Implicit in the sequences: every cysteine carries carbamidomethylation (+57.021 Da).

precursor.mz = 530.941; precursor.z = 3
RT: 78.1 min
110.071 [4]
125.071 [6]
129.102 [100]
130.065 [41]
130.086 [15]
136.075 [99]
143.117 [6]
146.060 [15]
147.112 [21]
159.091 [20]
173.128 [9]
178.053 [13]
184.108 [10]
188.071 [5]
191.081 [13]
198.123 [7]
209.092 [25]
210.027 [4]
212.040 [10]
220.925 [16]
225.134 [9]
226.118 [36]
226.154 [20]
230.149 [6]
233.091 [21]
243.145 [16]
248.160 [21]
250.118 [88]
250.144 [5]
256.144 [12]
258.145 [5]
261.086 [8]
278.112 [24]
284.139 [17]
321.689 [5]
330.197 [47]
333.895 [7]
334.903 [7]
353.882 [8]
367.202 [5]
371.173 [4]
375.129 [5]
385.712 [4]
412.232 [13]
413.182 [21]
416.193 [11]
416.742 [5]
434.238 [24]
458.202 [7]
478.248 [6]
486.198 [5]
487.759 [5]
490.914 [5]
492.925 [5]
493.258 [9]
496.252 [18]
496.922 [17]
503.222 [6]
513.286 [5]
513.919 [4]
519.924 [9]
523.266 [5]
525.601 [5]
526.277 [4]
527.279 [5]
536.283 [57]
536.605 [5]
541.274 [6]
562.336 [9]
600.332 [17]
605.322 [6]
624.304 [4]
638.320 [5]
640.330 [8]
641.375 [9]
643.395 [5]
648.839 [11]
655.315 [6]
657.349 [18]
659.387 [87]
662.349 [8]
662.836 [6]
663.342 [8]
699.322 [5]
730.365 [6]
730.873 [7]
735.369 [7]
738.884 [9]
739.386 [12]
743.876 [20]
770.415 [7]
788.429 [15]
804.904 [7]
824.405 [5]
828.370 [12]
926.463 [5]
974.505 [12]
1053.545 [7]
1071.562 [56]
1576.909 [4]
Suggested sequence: NYNKPWEPKWTK
Estimated probability: 0.99
Theoretical neutral mass: 1589.7991 Da
Matched intensity: 65%
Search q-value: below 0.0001
From protein: ATP synthase F(0) complex subunit 8 (MT-ATP8, P03928)
Organism: Homo sapiens
Neutral mass: 1589.801 Da
Order not fixed by the main ion series: none
Fragment matches:
y(1)	147.112
y(2)	248.160
y(3)	434.238
y(4)	562.336
y(5)	659.387
y(5)(2+)	330.197
y(6)	788.429
y(7)	974.505
y(7)(2+)	487.759
y(8)	1071.562
y(8)(2+)	536.283
y(9)(2+)	600.332
y(10)(2+)	657.349
y(11)(2+)	738.884
y(11)(3+)	492.925
b(2)	278.112
y(1)-H2O	129.102
y(1)-NH3	130.086
y(2)-H2O	230.149
y(5)-H2O	641.375
y(6)-H2O	770.415
y(6)-H2O(2+)	385.712
y(8)-H2O	1053.545
y(8)-H2O(2+)	527.279
y(10)-NH3(2+)	648.839
y(11)-NH3(2+)	730.365
b(2)-NH3	261.086
b(3)-NH3	375.129
b(4)-NH3	503.222
b(7)-NH3(2+)	458.202
a(2)	250.118
int. KP	226.154
int. NK	243.145
int. PW-CO	256.144
int. PW	284.139
int. KPW	412.232
int. PWE	413.182
int. NKPW	526.277
int. KPWE	541.274
int. PWEPKW	824.405
immonium Y	136.075
immonium W	159.091
y(11)-NH3(2+) M+1	730.873
y(11)(2+) M+1	739.386

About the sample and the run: The study covers Homo sapiens and Mus musculus. Digestion of the proteins employed trypsin. Acquired on Q Exactive.